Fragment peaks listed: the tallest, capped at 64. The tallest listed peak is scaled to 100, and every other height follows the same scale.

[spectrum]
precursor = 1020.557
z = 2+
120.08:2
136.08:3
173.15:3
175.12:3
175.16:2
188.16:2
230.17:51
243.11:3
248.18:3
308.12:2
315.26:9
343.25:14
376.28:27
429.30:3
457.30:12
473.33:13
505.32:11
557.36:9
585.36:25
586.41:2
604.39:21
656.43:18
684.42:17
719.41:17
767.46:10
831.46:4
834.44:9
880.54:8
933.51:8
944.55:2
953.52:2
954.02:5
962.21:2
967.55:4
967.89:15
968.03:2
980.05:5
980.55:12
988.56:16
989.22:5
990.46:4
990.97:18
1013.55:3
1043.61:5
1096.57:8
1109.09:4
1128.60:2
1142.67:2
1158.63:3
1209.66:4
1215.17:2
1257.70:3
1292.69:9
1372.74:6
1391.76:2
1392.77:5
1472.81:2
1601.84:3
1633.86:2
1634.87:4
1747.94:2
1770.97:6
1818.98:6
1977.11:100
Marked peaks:
* 376.28 = y1 +K[+229.1629]
* 505.32 = y2 +E
* 604.39 = y3 +V
* 719.41 = y4 +D
* 834.44 = y5 +D
* 933.51 = y6 +V
* 1096.57 = y7 +Y
* 1209.66 = y8 +L
* 343.25 = b1 +[+229.1629]-L
* 457.30 = b2 +N
* 585.36 = b3 +Q
* 684.42 = b4 +V
* 831.46 = b5 +M[+15.9949]
* 944.55 = b6 +L
* 1292.69 = y9-CH4SO
* 1391.76 = y10-CH4SO
* 1633.86 = y12-CH4SO
* 767.46 = b5-CH4SO
* 880.54 = b6-CH4SO
* 1043.61 = b7-CH4SO
* 1142.67 = b8-CH4SO
* 1257.70 = b9-CH4SO
* 1372.74 = b10-CH4SO
* 315.26 = a1
* 429.30 = a2
* 557.36 = a3
* 656.43 = a4
* 988.56 = precursor-CH4SO++
* 136.08 = immonium Y
* 230.17 = cleaved tag
Candidate peptides:
- [+229.1629]-LNQVM[+15.9949]LYVDDVEK[+229.1629] (confidence 0.99)
Molecular formula: C85[13C]8H152N18[15N]2O28S | Cleavages seen: 12 of 12 | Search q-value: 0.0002

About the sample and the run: The sample comes from Staphylococcus aureus. Conditions of this sample: tmt mix: ticagrelor doses and temperatures (2D thermal proteome profiling). The digest was prepared with trypsin. The measurements were made on Q Exactive.